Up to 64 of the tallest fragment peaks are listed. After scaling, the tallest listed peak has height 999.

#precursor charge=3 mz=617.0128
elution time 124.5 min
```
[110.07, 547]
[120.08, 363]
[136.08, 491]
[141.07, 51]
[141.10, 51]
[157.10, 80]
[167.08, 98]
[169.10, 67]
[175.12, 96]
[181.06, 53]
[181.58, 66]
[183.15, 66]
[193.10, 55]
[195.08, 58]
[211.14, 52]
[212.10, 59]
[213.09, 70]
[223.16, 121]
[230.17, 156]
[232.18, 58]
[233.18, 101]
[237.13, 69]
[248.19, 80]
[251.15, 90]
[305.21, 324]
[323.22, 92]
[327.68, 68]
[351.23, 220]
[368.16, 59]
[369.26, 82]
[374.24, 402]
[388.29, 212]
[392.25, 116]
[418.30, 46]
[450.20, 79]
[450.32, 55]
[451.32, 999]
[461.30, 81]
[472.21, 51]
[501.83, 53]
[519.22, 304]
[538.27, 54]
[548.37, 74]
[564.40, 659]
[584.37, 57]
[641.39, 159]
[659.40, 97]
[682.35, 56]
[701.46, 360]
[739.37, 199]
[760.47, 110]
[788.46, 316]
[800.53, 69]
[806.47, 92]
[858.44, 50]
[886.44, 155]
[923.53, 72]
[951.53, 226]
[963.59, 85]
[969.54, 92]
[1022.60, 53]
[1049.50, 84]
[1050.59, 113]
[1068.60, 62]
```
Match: [+304.2071]-S[+79.9663]PLGFYVHLK[+304.2071] - very high
Modified residues: a TMTpro tag on the N-terminus, phosphorylation on S1 and a TMTpro tag on K10; Formula: C73[13C]14H136N15[15N]4O22P; Monoisotopic mass: 1848.0196 Da; Precursor error: -1.6 ppm; Backbone bonds with an ion: 8 of 9; Organism: Homo sapiens; Observed mass: 1848.017 Da
Ions assigned: 110.07 imm H, 120.08 imm F, 136.08 imm Y, 183.15 internal PL-CO, 211.14 internal PL, 223.16 internal HL-CO, 237.13 internal VH, 251.15 internal HL, 305.21 cleaved tag, 351.23 y3++, 368.16 internal GFY, 451.32 y1, 472.21 b1, 564.40 y2, 584.37 b3-H3PO4, 641.39 b4-H3PO4, 682.35 b3, 701.46 y3, 739.37 b4, 788.46 b5-H3PO4, 800.53 y4, 858.44 a5, 886.44 b5, 951.53 b6-H3PO4, 963.59 y5, 1049.50 b6, 1050.59 b7-H3PO4

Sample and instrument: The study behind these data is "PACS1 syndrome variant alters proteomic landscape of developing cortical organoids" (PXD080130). The specimen is from Homo sapiens. Digestion enzyme: trypsin. Spectra were recorded on Orbitrap Fusion Lumos using HCD fragmentation.